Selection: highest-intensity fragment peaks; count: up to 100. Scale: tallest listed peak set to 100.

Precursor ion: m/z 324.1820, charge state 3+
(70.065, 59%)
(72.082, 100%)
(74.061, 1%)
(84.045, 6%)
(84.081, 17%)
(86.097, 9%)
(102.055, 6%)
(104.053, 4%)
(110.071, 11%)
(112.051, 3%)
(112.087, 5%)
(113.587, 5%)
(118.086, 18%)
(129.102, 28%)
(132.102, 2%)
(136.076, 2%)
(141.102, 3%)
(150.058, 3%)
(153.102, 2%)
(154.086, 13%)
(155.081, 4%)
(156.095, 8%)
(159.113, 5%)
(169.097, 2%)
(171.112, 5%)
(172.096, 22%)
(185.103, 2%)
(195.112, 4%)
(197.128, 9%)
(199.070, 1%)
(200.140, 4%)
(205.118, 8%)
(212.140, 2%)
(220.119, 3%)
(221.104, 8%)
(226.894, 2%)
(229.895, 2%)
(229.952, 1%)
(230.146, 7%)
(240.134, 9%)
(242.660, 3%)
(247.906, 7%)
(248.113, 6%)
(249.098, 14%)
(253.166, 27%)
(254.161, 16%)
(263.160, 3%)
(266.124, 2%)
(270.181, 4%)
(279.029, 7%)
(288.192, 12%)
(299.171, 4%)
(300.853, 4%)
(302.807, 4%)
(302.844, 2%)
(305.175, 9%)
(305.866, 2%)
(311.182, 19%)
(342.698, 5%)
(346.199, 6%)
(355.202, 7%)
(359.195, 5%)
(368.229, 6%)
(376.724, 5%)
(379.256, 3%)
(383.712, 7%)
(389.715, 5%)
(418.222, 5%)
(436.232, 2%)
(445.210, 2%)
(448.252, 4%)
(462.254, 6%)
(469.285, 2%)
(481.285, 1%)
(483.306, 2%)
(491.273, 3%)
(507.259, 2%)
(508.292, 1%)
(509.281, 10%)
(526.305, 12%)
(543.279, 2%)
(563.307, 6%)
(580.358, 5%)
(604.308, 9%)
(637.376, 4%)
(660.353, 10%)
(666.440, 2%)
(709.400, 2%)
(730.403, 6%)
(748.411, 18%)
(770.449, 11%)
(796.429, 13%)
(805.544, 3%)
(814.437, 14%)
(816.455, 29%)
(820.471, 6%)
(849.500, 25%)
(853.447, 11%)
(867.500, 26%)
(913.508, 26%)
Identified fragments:
m/z 118.086: y1
m/z 205.118: y2
m/z 462.254: y4
m/z 563.307: y5
m/z 660.353: y6
m/z 816.455: y7
m/z 913.508: y8
m/z 305.175: y8+++
m/z 155.081: b2
m/z 311.182: b3
m/z 156.095: b3++
m/z 509.281: b5
m/z 637.376: b6
m/z 383.712: b7++
m/z 853.447: b8
m/z 448.252: y8-H2O++
m/z 491.273: b5-H2O
m/z 748.411: b7-H2O
m/z 418.222: b8-H2O++
m/z 481.285: a5
m/z 254.161: PR internal
m/z 483.306: RPTK internal
m/z 543.279: PTKES internal
m/z 580.358: PRPTK internal
m/z 709.400: PRPTKE internal
m/z 70.065: P immonium
m/z 72.082: V immonium
m/z 74.061: T immonium
m/z 84.045: E-H2O immonium
m/z 84.081: K-NH3 immonium
m/z 102.055: E immonium
m/z 112.087: R-NH3 immonium
Interpretation: GPRPTKESV
Confidence: 0.99
Modifications: none | Precursor mass error: -0.2 ppm | Matched intensity: 49% | Bonds covered: 8 of 8 | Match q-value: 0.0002 | Protein: Probable fibrosin-1 (FBRS, Q9HAH7) | Location: 293-301 | Organism: Homo sapiens | Neutral mass: 969.524 Da | Order taken from the database: none

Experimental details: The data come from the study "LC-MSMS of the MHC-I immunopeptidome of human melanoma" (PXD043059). The sample is from Homo sapiens. Sample conditions: extract: MHC class I immunoprecipitated peptides. These peptides were analyzed without prior protease digestion. Spectrometer: orbitrap.